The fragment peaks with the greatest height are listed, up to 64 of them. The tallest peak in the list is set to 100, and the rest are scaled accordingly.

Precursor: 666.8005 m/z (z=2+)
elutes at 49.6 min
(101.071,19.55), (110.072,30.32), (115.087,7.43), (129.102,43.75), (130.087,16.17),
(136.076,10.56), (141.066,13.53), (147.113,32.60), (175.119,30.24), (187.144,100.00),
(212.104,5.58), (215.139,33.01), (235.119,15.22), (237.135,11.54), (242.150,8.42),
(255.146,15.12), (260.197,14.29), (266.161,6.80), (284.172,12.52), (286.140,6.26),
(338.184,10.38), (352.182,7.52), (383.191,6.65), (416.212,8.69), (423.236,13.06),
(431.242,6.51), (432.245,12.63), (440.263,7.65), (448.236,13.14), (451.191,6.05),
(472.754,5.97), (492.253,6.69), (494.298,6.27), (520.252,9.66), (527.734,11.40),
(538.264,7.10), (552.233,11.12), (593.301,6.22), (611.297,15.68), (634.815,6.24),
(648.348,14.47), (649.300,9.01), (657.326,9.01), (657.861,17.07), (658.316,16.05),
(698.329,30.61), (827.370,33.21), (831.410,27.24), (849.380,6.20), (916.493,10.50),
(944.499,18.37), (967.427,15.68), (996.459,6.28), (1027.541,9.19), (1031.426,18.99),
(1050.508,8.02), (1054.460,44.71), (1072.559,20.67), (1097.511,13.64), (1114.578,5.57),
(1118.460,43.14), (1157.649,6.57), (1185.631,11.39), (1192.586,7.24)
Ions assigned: 136.08 -> Y immonium | 175.12 -> y1 | 187.14 -> a2 | 215.14 -> b2 | 448.24 -> y3 | 611.30 -> y4 | 698.33 -> y5 | 827.37 -> y6 | 967.43 -> y8-CH4SO | 1031.43 -> y8 | 1054.46 -> y9-CH4SO | 1118.46 -> y9
Top candidate: TLSGM[Oxidation]ESYC[Propionamide]VR
Chance of being right: 75%
Observed mass: 1331.586 Da

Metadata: The sample originates from Homo sapiens. Recorded for this sample: material: anti-Flag immunoprecipitate from whole-cell lysate; extract: Flag affinity pull-down, SDS-PAGE gel bands. Proteolytic enzyme: trypsin. Data were collected with HCD fragmentation on Q Exactive HF.